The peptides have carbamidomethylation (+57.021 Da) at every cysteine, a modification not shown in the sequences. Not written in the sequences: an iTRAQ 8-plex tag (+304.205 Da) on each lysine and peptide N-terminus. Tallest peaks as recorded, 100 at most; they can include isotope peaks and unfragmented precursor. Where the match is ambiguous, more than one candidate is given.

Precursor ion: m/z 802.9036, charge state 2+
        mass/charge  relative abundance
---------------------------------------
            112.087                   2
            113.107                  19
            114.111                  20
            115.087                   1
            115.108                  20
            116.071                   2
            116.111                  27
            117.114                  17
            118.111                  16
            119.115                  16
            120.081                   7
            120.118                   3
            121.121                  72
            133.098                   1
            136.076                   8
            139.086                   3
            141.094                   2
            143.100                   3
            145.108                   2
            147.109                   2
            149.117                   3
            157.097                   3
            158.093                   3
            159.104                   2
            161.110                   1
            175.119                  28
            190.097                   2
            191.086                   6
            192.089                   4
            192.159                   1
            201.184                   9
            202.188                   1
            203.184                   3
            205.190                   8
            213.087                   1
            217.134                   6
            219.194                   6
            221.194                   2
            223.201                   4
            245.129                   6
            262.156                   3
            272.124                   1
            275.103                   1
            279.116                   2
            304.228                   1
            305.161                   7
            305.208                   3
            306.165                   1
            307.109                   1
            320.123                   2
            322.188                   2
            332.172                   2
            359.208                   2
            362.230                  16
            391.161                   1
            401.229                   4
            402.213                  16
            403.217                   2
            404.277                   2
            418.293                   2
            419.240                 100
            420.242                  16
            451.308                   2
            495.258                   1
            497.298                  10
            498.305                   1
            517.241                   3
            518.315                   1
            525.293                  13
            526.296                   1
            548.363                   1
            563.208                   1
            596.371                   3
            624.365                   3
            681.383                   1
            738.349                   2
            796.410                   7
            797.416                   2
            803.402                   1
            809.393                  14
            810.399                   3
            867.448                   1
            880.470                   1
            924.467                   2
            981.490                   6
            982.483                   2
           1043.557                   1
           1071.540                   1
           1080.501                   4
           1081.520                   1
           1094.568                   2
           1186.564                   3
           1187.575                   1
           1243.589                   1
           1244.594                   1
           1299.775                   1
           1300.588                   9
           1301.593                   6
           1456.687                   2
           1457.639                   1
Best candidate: GYVGDAGFDPFR 0.99
PTMs: only the fixed ones
Molecular formula: C67[13C]7H105N18[15N]O21
Precursor error: -0.7 ppm
Matched intensity: 79%
Bonds covered: 11 of 11
Protein match: Protein fucoxanthin chlorophyll a/c protein (Lhcr4, B7FQE1)
Position in protein: 59-70
Protein's organism: Phaeodactylum tricornutum
Peak annotations: 112.087: Imm-R-NH3, 113.107: reporter ion, 114.111: reporter ion, 115.108: reporter ion, 116.111: reporter ion, 117.114: reporter ion, 118.111: reporter ion, 119.115: reporter ion, 120.118: reporter ion, 121.121: reporter ion, 136.076: Imm-Y, 157.097: int VG, 158.093: y1-NH3, 175.119: y1, 213.087: int DP, 217.134: int PF-CO, 245.129: int PF, 272.124: int VGD, 305.161: y2-NH3, 306.165: y2-NH3 isotope, 320.123: int GFD, 322.188: y2, 362.230: b1, 391.161: int DAGF, 401.229: y3-H2O, 402.213: y3-NH3, 403.217: y3-NH3 isotope, 419.240: y3, 420.242: y3 isotope, 497.298: a2, 498.305: a2 isotope, 517.241: y4-NH3, 525.293: b2, 526.296: b2 isotope, 596.371: a3, 624.365: b3, 681.383: b4, 738.349: y6, 796.410: b5, 797.416: b5 isotope, 809.393: y7, 810.399: y7 isotope, 867.448: b6, 924.467: b7, 1071.540: b8, 1080.501: y10, 1186.564: b9, 1187.575: b9 isotope, 1243.589: y11, 1244.594: y11 isotope

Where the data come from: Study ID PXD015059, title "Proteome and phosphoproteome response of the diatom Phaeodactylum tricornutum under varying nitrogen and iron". The sample material stems from Phaeodactylum tricornutum. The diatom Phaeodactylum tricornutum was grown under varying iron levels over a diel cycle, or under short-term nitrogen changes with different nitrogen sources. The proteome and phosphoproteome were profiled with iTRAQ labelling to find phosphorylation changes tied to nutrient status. Sample details: material: cells. Peptides were produced with trypsin as the protease. Instrument = LTQ Orbitrap Velos.